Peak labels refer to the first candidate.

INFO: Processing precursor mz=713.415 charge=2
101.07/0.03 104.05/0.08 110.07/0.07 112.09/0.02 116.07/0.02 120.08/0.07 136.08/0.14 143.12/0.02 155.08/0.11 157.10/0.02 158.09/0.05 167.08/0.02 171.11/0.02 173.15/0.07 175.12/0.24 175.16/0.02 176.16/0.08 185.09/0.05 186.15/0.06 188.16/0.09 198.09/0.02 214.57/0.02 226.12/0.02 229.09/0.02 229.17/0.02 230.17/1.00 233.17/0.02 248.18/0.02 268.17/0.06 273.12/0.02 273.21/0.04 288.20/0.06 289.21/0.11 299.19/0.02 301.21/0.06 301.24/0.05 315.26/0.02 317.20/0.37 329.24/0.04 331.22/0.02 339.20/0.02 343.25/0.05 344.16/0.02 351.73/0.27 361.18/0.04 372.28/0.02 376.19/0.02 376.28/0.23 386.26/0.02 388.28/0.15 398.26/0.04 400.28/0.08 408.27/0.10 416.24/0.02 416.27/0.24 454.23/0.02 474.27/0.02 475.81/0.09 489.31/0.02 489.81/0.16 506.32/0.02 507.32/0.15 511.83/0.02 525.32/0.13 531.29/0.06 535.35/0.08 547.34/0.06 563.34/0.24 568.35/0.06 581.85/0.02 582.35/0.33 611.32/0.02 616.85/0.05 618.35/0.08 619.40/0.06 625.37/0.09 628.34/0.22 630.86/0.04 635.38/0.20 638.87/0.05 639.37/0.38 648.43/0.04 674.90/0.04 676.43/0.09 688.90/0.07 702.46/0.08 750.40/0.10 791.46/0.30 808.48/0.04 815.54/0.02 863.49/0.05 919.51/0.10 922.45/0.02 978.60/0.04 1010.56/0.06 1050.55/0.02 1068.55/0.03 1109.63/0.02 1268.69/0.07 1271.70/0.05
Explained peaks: 376.28 y1 | 507.32 y2 | 635.38 y3 | 750.40 y4 | 863.49 y5 | 1010.56 y6 | 1109.63 y7 | 317.20 b1 | 416.27 b2 | 563.34 b3 | 676.43 b4 | 791.46 b5 | 919.51 b6 | 1050.55 b7 | 489.31 y2-H2O | 618.35 y3-NH3 | 398.26 b2-H2O | 289.21 a1 | 388.28 a2 | 535.35 a3 | 648.43 a4 | 376.19 int FLD | 101.07 immonium Q | 104.05 immonium M | 120.08 immonium F | 230.17 tag ion
Candidate peptides: {"(+229.16)-SVFLDQMK(+229.16)": 0.99}
Intensity explained: 46%
Bond coverage: 7 of 7
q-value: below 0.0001
From protein: eIF5-mimic protein 1 (Bzw2, Q91VK1)
Residues: 392-399
Precursor neutral mass: 1424.815 Da

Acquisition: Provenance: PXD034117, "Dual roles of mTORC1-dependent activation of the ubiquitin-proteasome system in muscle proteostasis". Material from Mus musculus was analysed. Gastrocnemius or tibialis anterior lysed in SDC, trypsin digested, TMT 10-plex labeled, high-pH fractionated into 12 fractions; nanoLC (EASY-nLC 1000, C18, 90 min gradient) on Q Exactive HF, HCD. Proteolysis was carried out with trypsin. Mass spectrometer: Q Exactive HF.